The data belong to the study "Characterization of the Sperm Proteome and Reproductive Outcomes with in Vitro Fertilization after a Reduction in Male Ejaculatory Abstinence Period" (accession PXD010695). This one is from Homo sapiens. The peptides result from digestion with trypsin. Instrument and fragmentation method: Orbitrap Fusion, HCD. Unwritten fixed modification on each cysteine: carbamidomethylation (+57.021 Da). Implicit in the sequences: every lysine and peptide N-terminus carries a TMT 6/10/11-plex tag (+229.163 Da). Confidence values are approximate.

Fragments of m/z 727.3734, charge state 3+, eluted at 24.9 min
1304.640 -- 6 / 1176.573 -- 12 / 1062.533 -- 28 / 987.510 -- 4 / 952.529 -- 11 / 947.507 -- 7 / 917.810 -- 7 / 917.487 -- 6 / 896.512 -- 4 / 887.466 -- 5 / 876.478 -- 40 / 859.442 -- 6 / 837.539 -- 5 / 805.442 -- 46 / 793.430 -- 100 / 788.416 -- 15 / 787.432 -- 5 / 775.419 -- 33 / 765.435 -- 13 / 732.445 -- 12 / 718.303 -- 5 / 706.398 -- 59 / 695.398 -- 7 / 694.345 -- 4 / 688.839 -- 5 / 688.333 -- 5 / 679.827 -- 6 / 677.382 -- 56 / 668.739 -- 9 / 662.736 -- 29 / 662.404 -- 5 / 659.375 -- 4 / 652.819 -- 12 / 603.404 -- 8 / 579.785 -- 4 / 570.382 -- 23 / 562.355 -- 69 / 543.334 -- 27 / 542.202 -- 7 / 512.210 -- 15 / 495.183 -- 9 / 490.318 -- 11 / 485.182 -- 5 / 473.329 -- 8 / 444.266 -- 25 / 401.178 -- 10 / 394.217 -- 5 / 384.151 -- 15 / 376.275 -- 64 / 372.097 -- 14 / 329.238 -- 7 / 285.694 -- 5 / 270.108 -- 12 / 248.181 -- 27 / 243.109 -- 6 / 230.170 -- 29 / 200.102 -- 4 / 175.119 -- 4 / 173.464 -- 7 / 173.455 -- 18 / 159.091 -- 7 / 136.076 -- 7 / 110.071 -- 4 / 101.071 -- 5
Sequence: VDVYSPGDNQAQDWK (confidence 0.99)
Mods: only the fixed ones; Formula: C91[13C]8H148N22[15N]2O31; From protein: A-kinase anchor protein 3 (AKAP3, O75969); Taxon: Homo sapiens; Precursor neutral mass: 2179.098 Da; Order not fixed by the main ion series: P6-G7
Fragment matches:
ion	m/z
imm(Q)	101.071
imm(Y)	136.076
imm(W)	159.091
int. QA	200.102
cleaved tag	230.170
int. NQ	243.109
int. PGD	270.108
b1	329.238
y1	376.275
int. PGDN	384.151
y4-H2O++	394.217
b2	444.266
int. PGDNQ	512.210
b3	543.334
y2	562.355
y3-H2O	659.375
y3	677.382
y10++	694.345
b4	706.398
a5	765.435
b5-H2O	775.419
y4-H2O	787.432
y4-NH3	788.416
b5	793.430
y4	805.442
y5	876.478
b7	947.507
y6-NH3	987.510
b8	1062.533
b9	1176.573
b10	1304.640